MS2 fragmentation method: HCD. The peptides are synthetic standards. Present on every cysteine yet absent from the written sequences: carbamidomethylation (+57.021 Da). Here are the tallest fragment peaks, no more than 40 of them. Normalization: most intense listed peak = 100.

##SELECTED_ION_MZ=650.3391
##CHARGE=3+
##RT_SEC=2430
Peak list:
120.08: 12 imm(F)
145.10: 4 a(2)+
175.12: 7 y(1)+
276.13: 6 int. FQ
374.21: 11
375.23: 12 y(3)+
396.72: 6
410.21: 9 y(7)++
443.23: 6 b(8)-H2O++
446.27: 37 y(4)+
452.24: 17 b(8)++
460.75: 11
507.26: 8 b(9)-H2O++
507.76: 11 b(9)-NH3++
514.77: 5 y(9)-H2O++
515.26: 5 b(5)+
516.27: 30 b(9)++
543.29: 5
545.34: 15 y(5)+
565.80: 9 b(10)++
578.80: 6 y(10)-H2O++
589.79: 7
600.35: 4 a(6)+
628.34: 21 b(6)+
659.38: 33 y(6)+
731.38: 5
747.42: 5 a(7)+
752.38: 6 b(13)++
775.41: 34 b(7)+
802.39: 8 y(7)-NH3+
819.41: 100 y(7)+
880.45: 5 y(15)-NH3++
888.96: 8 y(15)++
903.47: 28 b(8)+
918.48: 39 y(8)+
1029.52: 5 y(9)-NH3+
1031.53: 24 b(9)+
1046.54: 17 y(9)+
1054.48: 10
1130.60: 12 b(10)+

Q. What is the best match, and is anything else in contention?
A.
* ATGRELFQQVCNVASIR, probability 0.99

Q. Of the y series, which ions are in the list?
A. y1, y3, y4, y5, y6, y7, y8, y9 and y15.

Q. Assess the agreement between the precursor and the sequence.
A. The error is +0.3 ppm, given a calculated m/z of 650.3389.